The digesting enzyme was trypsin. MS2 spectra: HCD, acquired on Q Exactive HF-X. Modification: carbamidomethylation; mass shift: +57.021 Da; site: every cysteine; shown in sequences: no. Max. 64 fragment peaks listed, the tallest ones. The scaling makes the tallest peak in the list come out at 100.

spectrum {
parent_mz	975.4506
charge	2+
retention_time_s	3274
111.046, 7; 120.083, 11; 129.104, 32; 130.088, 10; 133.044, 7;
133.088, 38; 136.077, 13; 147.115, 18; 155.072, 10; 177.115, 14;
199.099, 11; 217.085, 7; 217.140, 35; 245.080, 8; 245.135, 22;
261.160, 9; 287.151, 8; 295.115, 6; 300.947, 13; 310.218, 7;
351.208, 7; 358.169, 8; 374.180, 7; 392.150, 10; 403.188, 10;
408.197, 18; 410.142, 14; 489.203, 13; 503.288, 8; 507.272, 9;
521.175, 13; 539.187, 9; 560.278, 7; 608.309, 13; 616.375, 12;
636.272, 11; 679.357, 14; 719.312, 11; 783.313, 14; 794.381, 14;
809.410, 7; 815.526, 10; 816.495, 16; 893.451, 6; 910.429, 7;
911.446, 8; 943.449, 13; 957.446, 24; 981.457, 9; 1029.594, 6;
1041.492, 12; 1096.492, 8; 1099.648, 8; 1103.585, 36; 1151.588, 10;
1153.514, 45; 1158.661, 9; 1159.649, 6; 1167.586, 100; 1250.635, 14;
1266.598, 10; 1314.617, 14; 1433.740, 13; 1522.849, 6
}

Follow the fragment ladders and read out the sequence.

Precursor at m/z 975.4506 and 2+, hence neutral mass 1948.887 Da.

y ions, from the C-terminus, starting at water plus a proton (19.018):
y1 147.115: +128.097 = K
y2 261.160: +114.045 = N
y3 408.197: +147.037 = M(+15.99)
y4 507.272: +99.075 = V
y5 608.309: +101.037 = T
y6 679.357: +71.048 = A
y7 794.381: +115.024 = D
y8 957.446: +163.065 = Y
y10 1167.586: +210.140 = a gap that could be L/I + P
y11 1314.617: +147.031 = M(+15.99)
What is left from the last y ion to MH+: 635.28 = an open gap

b series | from N-terminus | start H+ (1.007):
b2 245.135: +244.128 = a gap that could be F + P, or L/I + M
b3 374.180: +129.045 = E
b4 489.203: +115.023 = D
b5 636.272: +147.069 = F
b6 783.313: +147.041 = M(+15.99)

Result: (244.128 Da)EDFM[+15.9949](210.140 Da)YDATVM[+15.9949]NK, incomplete where a mass is shown.

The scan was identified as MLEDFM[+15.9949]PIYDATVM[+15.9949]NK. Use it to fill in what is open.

- ML: calculated 244.125, observed 244.128
- PI: calculated 210.137, observed 210.140
Whole peptide: calculated 1948.862 Da, measured 1948.887.

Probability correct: 99%
Ion assignments:
120.083 → immonium F
129.104 → y1-H2O
130.088 → y1-NH3
136.077 → immonium Y
147.115 → y1
217.140 → a2
245.135 → b2
261.160 → y2
374.180 → b3
392.150 → int EDF
408.197 → y3
410.142 → int DFM[+15.9949]
489.203 → b4
507.272 → y4
539.187 → int EDFM[+15.9949]
560.278 → int PIYDA
608.309 → y5
636.272 → b5
679.357 → y6
719.312 → b6-CH4SO
783.313 → b6
794.381 → y7
893.451 → y8-CH4SO
943.449 → parent-CH4SO++
957.446 → y8
1103.585 → y10-CH4SO
1167.586 → y10
1314.617 → y11